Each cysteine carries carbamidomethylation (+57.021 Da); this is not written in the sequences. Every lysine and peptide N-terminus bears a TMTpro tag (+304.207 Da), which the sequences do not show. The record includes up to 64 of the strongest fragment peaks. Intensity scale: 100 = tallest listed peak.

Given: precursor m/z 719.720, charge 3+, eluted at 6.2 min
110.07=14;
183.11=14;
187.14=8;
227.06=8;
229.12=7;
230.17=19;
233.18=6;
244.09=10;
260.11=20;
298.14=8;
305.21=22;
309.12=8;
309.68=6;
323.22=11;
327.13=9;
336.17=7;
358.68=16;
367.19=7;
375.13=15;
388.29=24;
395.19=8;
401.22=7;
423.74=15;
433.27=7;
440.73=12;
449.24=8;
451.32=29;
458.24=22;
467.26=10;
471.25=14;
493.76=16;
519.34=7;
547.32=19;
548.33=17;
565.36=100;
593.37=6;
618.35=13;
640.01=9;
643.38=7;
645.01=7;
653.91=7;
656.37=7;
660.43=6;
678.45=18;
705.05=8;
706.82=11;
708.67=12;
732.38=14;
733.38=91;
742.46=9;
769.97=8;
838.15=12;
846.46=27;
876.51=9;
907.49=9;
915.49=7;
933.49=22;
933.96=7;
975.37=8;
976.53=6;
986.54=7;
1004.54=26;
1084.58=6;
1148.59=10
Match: QNADISAMQDTINK
P(correct): 0.99
Formula: C78[13C]14H155N21[15N]4O31S; Theoretical neutral mass: 2156.1393 Da; Cleavages seen: 10 of 13; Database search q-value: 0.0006; From protein: Neurofilament light polypeptide (NEFL, P07196); Position in protein: 340-353; Organism: Homo sapiens; Neutral mass: 2156.138 Da; Order not fixed by the main ion series: M8-T11
Interpreted peaks: 565.36 [y2] | 733.38 [b4] | 451.32 [y1] | 846.46 [b5] | 1004.54 [b7] | 305.21 [tag ion] | 933.49 [b6] | 260.11 [int(MQ)] | 547.32 [b2] | 678.45 [y3] | 548.33 [y2-NH3] | 375.13 [int(MQD)] | 618.35 [b3] | 244.09 [int(QD)] | 876.51 [y5-H2O] | 433.27 [b1] | 915.49 [b6-H2O] | 229.12 [int(DI)] | 986.54 [b7-H2O] | 976.53 [a7]

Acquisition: In terms of species, the sample is from Homo sapiens. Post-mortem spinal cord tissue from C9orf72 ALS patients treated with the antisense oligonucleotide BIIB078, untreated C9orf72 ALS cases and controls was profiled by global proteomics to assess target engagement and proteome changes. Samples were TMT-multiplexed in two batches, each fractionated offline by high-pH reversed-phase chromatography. The digest was prepared with trypsin. Acquired on Orbitrap Astral with HCD.